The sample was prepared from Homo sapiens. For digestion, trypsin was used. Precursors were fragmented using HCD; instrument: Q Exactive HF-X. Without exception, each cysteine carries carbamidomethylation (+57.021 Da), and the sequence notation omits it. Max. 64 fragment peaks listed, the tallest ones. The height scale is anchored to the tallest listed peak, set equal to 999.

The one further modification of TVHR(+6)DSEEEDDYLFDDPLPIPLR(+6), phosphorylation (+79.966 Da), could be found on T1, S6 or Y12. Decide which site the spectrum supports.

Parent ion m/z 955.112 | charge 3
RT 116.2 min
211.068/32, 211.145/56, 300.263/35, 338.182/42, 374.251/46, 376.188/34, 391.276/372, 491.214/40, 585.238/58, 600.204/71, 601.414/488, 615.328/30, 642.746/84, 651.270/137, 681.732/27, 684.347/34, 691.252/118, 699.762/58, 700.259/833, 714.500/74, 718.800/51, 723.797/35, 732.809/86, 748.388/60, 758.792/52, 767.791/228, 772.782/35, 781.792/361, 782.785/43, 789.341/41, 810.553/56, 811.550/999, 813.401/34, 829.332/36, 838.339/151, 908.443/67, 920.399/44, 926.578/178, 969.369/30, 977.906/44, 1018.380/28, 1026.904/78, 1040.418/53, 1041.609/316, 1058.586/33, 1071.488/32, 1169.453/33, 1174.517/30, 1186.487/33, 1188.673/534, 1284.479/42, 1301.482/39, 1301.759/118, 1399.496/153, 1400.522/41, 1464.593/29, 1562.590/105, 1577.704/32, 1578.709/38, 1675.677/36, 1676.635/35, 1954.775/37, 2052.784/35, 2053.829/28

The modification lies on S6, hence TVHR(+6)DS(ph)EEEDDYLFDDPLPIPLR(+6). Checked against b3 at 338.182 and b5 at 615.328: S6 fits, no fit for T1. b10 2+ at 642.746, b11 2+ at 700.259 and b11 at 1399.496 can be matched with the modification on S6, but not with it on Y12.

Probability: 99%
Matched peaks: 211.145: int PL, 338.182: b3, 374.251: y3-NH3, 376.188: int LFD, 391.276: y3, 491.214: int LFDD, 585.238: b9 2+, 601.414: y5, 615.328: b5, 642.746: b10 2+, 651.270: b11-H3PO4 2+, 684.347: b6-H3PO4, 691.252: b11-H2O 2+, 700.259: b11 2+, 714.500: y6, 732.809: b12-H3PO4 2+, 772.782: b12-H2O 2+, 781.792: b12 2+, 789.341: b13-H3PO4 2+, 811.550: y7, 813.401: b7-H3PO4, 829.332: b13-H2O 2+, 838.339: b13 2+, 920.399: b15-H3PO4 2+, 926.578: y8, 969.369: b15 2+, 977.906: b16-H3PO4 2+, 1018.380: b16-NH3 2+, 1026.904: b16 2+, 1040.418: b8, 1041.609: y9, 1071.488: b9-H3PO4, 1169.453: b9, 1186.487: b10-H3PO4, 1188.673: y10, 1284.479: b10, 1301.759: y11, 1399.496: b11, 1464.593: b12-H3PO4, 1562.590: b12, 1577.704: b13-H3PO4, 1578.709: b13-H3PO4 iso1, 1675.677: b13, 1954.775: b16-H3PO4, 2052.784: b16